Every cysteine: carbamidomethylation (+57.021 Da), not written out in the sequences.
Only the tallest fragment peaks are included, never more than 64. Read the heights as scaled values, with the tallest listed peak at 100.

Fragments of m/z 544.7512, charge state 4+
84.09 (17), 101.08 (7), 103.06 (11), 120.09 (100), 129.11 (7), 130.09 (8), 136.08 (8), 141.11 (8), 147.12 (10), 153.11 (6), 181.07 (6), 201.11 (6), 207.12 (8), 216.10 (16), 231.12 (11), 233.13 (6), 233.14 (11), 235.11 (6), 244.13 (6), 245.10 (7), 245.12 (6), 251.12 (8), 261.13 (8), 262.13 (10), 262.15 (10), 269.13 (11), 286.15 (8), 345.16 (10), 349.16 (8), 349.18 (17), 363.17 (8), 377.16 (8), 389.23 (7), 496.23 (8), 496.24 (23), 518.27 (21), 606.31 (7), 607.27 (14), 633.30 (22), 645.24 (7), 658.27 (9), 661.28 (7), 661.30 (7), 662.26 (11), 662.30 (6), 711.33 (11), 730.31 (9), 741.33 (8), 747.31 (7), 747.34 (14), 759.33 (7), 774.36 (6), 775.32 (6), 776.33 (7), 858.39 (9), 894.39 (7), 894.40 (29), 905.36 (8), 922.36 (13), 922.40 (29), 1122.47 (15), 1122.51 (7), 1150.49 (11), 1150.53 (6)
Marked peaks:
ion	m/z
y1 +K	147.12
y2 +D	262.13
y3 +S	349.18
y4 +F	496.24
y6 +SQ	711.33
y7 +F	858.39
b3 +FND	377.16
b5 +ER	662.30
b6 +P	759.33
b7 +Y	922.40
b9 +PM	1150.49
y2-H2O	244.13
y2-NH3	245.12
y5-H2O	606.31
y5-NH3	607.27
b2-NH3	245.10
b5-NH3	645.24
b6-H2O	741.33
b7-NH3	905.36
a3	349.16
a7	894.40
a9	1122.51
int. FSQ-H2O	345.16
int. FSQ	363.17
Peptide call: FNDERPYPMPAFSQFSDK
How sure: secure, 99%
Modified residues: none | Formula: C99H138N24O30S | Precursor mass error: +1.2 ppm | Intensity explained: 36% | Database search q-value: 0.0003 | Measured neutral mass: 2174.976 Da | Residues whose order the peaks leave open: F1-D3, E4-R5, P8-M9, P10-A11, S13-Q14

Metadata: The sample: organism: Helicobacter pylori. Proteins were subjected to digestion with trypsin.